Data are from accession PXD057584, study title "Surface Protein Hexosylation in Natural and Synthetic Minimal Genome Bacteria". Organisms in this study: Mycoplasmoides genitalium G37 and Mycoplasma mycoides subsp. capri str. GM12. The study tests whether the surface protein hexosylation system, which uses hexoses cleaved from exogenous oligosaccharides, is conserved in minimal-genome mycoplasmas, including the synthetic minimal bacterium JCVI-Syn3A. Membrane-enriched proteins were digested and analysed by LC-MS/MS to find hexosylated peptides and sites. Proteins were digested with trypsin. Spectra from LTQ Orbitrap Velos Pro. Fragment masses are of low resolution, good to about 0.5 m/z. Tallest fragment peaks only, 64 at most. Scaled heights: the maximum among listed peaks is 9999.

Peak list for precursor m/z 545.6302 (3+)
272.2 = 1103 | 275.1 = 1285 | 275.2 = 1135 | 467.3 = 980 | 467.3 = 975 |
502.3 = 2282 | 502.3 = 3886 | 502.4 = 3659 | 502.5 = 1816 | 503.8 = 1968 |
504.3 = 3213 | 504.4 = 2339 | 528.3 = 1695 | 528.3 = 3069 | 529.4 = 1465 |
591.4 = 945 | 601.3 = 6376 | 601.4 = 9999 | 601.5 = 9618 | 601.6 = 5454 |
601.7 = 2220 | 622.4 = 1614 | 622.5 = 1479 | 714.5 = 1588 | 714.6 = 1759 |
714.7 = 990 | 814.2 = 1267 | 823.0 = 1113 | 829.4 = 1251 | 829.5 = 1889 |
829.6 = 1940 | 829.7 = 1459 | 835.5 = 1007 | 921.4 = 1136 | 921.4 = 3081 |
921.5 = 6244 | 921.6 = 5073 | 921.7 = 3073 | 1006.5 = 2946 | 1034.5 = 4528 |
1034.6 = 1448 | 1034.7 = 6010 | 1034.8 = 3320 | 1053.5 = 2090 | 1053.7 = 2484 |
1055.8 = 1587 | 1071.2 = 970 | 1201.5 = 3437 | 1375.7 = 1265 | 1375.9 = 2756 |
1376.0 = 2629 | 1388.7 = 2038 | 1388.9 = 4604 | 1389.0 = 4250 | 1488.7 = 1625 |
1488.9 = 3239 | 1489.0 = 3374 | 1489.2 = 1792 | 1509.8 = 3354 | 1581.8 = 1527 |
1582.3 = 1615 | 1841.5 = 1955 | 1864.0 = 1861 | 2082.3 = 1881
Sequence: VFGSISSQDIVNQLK - 90%
Modified residues: none
Error: +0.8 ppm
Intensity explained: 26%
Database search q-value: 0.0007
Order not shown by the fragments: V1-F2, G3-I5, S7-Q8, N12-Q13
Assignments: 502.3 = y4, 504.3 = b5, 591.4 = b6, 601.4 = y5, 714.6 = y6, 829.6 = y7, 921.5 = b9, 1034.7 = b10, 1375.9 = b13, 1388.9 = y13, 1489.0 = b14